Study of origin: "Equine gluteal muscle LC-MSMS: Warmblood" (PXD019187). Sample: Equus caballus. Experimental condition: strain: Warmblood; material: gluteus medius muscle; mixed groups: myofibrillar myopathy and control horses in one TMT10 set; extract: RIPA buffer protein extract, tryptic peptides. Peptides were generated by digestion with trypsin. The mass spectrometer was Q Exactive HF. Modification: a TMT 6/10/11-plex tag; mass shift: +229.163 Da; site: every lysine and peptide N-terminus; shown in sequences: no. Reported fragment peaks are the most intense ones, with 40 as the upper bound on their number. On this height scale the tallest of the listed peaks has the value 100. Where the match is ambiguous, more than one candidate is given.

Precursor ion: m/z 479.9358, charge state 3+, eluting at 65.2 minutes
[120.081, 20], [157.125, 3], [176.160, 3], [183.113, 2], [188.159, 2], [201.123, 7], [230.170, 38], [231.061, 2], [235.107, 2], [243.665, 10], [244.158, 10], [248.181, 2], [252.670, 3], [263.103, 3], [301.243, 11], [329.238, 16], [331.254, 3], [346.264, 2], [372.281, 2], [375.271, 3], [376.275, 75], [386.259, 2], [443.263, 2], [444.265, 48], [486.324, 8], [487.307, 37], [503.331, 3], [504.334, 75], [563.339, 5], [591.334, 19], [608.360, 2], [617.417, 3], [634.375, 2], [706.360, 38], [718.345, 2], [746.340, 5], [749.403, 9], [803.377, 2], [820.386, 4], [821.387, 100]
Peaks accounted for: 376.275: y1; 504.334: y2; 252.670: y2++; 617.417: y3; 329.238: b1; 444.265: b2; 591.334: b3; 706.360: b4; 821.387: b5; 486.324: y2-H2O; 487.307: y2-NH3; 244.158: y2-NH3++; 803.377: b5-H2O; 301.243: a1; 563.339: a3; 231.061: internal DD; 235.107: internal DF-CO; 263.103: internal DF; 120.081: imm(F); 230.170: tag ion
Peptide candidates: {"VDFDDIQK": "99%"}
Mods: only the fixed ones
Monoisotopic mass: 1436.7917 Da
Intensity explained: 89%
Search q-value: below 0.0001
Observed mass: 1436.786 Da